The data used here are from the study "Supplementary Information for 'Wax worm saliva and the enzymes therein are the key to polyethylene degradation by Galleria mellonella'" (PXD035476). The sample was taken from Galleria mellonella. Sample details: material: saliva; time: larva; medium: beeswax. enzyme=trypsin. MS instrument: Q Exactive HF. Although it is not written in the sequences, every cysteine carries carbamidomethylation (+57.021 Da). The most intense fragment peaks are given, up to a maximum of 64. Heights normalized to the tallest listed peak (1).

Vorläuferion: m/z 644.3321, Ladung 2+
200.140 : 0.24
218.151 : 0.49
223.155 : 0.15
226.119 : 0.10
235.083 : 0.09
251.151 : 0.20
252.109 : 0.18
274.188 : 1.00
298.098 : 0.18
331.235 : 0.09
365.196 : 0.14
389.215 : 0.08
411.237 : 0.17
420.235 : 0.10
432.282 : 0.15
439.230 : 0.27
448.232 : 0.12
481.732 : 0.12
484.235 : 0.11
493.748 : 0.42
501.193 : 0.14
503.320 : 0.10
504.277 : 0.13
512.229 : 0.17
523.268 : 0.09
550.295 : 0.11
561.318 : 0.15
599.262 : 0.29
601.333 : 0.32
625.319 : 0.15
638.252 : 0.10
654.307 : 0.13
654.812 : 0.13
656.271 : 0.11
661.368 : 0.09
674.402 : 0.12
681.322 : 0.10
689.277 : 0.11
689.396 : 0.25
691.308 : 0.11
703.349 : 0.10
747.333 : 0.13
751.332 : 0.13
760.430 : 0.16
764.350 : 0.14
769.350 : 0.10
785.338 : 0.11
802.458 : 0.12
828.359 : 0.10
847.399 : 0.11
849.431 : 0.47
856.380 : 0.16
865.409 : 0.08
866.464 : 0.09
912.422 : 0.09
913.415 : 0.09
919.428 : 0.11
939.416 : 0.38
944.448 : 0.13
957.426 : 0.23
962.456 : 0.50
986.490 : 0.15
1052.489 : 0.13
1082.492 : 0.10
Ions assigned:
200.14: y2-H2O
218.15: y2
331.24: y3
411.24: a4
432.28: y4
439.23: b4
493.75: y8²⁺
503.32: y5
512.23: int. TLHC
550.30: y9²⁺
599.26: b5
689.40: y6
785.34: b6
849.43: y7
856.38: b7
939.42: b8-H2O
957.43: b8
986.49: y8
Best hit: STLHCWATIAK (confident, 99%)
PTMs: only the fixed ones | Mass error: +4.3 ppm | Bond coverage: 8 of 10 | Stretches of unproven order: S1-T2, A10-K11